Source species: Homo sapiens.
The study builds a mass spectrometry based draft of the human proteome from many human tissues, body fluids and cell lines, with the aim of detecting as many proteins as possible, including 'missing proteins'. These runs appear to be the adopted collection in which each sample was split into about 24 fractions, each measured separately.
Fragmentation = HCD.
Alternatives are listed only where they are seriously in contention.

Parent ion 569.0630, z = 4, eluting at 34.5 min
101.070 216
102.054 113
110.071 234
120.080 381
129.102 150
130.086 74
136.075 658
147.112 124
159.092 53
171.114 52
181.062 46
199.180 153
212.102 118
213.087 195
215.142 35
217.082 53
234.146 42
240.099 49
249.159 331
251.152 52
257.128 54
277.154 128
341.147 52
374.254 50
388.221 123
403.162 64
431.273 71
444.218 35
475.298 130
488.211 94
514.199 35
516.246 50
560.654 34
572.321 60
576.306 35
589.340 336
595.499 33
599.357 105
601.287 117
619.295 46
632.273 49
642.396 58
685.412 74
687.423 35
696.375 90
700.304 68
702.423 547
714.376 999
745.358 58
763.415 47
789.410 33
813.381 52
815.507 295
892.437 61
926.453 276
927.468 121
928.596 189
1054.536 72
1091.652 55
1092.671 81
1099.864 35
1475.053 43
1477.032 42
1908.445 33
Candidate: LLRSEDPDQQYLILNTARK - 0.99
Modifications: none
Elemental formula: C99H165N29O32
Mass error: +2.4 ppm
Bonds covered: 10 of 18
Source protein: Vacuolar protein sorting-associated protein 35 (VPS35, Q96QK1)
Observed mass: 2272.223 Da
Fragment annotation:
101.070  Imm-Q
102.054  Imm-E
129.102  y1-H2O
130.086  y1-NH3
136.075  Imm-Y
147.112  y1
199.180  a2
213.087  DP internal
217.082  SE internal
249.159  YL-CO internal
277.154  YL internal
341.147  PDQ internal
374.254  y3
475.298  y4
488.211  RSED internal
572.321  y5-NH3
589.340  y5
702.423  y6
714.376  b6
815.507  y7
926.453  b8
928.596  y8
1091.652  y9